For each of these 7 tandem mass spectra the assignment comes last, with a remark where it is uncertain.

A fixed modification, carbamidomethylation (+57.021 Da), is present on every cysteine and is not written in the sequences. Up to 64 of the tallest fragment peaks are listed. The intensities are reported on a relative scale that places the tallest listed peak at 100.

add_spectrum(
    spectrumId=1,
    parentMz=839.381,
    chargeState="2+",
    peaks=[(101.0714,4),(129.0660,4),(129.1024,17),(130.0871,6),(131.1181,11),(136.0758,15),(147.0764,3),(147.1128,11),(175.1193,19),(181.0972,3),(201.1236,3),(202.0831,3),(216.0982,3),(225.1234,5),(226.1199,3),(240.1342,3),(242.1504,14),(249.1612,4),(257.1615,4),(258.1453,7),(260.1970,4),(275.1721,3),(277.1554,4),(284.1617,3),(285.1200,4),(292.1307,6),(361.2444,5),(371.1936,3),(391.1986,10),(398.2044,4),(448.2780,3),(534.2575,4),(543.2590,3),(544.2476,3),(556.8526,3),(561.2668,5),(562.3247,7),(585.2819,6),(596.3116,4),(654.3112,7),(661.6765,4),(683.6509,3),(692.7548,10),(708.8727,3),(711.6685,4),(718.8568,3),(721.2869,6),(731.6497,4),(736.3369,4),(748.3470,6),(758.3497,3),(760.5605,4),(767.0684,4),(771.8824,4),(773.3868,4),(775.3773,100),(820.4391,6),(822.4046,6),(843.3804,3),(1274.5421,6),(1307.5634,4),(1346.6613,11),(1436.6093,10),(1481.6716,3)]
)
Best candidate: LQETSSQSYVEEQK, carrying a sodium ion in place of a proton (+21.982 Da) at an undetermined site
Confidence: 0.40
Neutral mass: 1676.747 Da
Fragment assignments:
147.11 → y1
275.17 → y2
654.31 → y5
1307.56 → y11
1436.61 → y12
242.15 → b2
371.19 → b3
1274.54 → b11
129.10 → y1-H2O
130.09 → y1-NH3
257.16 → y2-H2O
258.15 → y2-NH3
225.12 → b2-NH3
843.38 → b8-H2O
101.07 → immonium Q
136.08 → immonium Y

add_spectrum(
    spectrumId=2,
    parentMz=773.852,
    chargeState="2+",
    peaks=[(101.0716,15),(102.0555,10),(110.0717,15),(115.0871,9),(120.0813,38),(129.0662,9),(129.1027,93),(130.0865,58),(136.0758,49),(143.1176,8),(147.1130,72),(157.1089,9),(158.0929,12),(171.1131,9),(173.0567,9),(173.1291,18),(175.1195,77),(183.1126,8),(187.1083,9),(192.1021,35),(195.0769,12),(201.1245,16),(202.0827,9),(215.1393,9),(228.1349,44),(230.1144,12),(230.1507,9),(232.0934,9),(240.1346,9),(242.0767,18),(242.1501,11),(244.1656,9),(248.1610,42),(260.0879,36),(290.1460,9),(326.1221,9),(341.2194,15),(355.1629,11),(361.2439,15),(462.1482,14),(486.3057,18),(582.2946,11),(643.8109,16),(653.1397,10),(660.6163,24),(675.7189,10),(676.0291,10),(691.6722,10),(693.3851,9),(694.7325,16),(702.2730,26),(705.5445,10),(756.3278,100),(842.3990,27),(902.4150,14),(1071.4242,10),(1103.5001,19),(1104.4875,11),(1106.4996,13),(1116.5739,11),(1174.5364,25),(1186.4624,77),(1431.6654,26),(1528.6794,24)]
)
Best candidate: DGSLASNPYSGDLTK, carrying a sodium ion in place of a proton (+21.982 Da) at an undetermined site
Confidence: 0.90
Protein's organism: Homo sapiens
Neutral mass: 1545.689 Da
Fragment assignments:
147.11 → y1
248.16 → y2
361.24 → y3
1103.50 → y10
1174.54 → y11
1431.67 → y14
173.06 → b2
260.09 → b3
1186.46 → b12
129.10 → y1-H2O
130.09 → y1-NH3
230.15 → y2-H2O
242.08 → b3-H2O
355.16 → b4-H2O
232.09 → a3
136.08 → immonium Y

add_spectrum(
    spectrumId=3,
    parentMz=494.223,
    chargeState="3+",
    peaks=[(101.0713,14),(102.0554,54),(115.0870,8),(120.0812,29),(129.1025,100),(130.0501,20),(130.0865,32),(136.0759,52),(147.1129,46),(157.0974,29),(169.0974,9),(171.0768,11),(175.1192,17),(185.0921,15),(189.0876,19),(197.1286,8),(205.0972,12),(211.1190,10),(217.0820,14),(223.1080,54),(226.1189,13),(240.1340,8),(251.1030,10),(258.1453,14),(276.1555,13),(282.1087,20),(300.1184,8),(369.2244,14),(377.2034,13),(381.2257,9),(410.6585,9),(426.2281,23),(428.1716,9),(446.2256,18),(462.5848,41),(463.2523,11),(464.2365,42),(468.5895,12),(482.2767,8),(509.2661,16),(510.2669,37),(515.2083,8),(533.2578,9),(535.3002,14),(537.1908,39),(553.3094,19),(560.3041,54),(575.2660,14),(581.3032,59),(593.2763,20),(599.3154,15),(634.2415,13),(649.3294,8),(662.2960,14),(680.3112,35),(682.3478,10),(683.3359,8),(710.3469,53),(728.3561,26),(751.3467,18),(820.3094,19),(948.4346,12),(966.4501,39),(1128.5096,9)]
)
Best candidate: SPQSDPADTPTNTK + a sodium ion in place of a proton (+21.982 Da) (site open)
Confidence: 0.90
Protein's organism: Homo sapiens
Neutral mass: 1479.647 Da
Fragment assignments:
147.11 → y1
463.25 → y4
560.30 → y5
185.09 → b2
537.19 → b5
634.24 → b6
820.31 → b8
129.10 → y1-H2O
130.09 → y1-NH3
446.23 → y4-NH3
157.10 → a2
101.07 → immonium Q

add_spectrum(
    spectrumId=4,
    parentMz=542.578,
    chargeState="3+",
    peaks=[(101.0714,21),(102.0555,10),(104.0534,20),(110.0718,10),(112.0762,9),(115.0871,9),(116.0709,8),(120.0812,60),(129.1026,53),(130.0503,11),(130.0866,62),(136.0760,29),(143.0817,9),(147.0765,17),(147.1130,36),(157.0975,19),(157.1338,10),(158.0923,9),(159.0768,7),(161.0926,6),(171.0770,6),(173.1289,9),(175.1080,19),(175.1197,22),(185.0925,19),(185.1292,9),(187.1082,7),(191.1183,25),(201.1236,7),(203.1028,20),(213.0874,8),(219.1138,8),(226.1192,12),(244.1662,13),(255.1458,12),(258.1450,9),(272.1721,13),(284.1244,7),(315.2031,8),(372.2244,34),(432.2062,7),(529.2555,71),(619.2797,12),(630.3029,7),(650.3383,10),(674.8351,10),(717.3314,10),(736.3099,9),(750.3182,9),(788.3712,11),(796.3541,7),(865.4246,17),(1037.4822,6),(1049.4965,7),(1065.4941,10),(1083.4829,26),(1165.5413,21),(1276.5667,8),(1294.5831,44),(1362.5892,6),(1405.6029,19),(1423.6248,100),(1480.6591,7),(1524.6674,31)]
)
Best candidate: not identified
Neutral mass: 1624.712 Da

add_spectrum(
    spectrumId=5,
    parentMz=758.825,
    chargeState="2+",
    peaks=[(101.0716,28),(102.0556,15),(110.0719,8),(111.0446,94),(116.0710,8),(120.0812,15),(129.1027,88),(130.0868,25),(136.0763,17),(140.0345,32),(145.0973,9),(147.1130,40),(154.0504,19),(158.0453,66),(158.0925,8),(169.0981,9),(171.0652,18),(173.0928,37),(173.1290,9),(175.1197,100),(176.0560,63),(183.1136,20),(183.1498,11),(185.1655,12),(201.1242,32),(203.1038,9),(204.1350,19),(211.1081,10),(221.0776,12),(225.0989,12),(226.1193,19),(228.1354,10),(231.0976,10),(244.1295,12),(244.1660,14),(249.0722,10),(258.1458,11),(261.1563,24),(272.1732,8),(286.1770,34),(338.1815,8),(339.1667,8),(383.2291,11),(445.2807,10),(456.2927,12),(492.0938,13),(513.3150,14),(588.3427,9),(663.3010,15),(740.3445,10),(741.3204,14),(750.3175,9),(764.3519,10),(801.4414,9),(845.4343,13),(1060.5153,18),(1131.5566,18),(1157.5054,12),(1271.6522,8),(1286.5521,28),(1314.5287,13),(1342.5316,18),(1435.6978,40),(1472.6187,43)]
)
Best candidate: no peptide assigned
Neutral mass: 1515.635 Da

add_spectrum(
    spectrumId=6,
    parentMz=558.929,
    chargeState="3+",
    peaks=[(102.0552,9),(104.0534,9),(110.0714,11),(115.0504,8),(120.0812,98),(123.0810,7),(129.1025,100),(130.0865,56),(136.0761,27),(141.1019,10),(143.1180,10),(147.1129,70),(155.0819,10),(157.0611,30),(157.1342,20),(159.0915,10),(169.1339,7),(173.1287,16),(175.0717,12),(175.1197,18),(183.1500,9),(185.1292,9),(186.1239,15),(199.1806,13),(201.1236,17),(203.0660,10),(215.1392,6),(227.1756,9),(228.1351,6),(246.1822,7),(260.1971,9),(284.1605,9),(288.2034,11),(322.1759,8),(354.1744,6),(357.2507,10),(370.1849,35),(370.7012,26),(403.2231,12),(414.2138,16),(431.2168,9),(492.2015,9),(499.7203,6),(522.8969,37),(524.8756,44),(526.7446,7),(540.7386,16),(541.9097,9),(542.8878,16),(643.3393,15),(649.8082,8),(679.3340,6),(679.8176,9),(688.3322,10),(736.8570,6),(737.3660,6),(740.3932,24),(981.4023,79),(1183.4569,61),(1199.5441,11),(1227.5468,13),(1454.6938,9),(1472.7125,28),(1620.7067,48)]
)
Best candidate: SDPGLLTNTMDVFVK plus a calcium ion in place of two protons (+37.947 Da), site not determined
Confidence: 0.30
Neutral mass: 1673.765 Da
Fragment assignments:
147.11 → y1
246.18 → y2
688.33 → y12 2+
1472.71 → y13
736.86 → y13 2+
203.07 → b2
1183.46 → b11
129.10 → y1-H2O
130.09 → y1-NH3
679.33 → y12-H2O 2+
679.82 → y12-NH3 2+
1454.69 → y13-H2O
175.07 → a2
104.05 → immonium M
120.08 → immonium F

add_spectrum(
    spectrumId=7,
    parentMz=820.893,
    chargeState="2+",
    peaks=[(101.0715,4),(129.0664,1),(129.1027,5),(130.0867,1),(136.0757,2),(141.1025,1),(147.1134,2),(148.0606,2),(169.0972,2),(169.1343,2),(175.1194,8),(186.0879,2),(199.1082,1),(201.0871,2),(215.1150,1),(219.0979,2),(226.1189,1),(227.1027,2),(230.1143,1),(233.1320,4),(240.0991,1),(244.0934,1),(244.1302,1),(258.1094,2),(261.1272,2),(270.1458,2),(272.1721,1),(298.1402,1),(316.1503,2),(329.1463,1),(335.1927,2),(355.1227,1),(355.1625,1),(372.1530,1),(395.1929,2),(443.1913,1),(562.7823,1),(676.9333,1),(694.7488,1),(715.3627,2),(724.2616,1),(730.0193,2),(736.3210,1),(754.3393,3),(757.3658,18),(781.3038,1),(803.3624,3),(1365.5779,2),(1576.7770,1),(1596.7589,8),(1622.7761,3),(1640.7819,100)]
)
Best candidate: M(ox)IMDQEKQEGVSTK at M+1
Confidence: 0.30
Neutral mass: 1639.771 Da (M+1 peak)
Fragment assignments:
147.11 → y1
335.19 → y3
261.13 → b2
129.10 → y1-H2O
130.09 → y1-NH3
233.13 → a2
101.07 → immonium Q

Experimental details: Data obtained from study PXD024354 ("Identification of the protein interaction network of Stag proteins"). In terms of species, the sample is from Homo sapiens. Enzyme used for proteolysis: trypsin. Spectra were acquired on Q Exactive. The peak lists were processed by MaxQuant, which moves fragments of known charge to their 1+ m/z.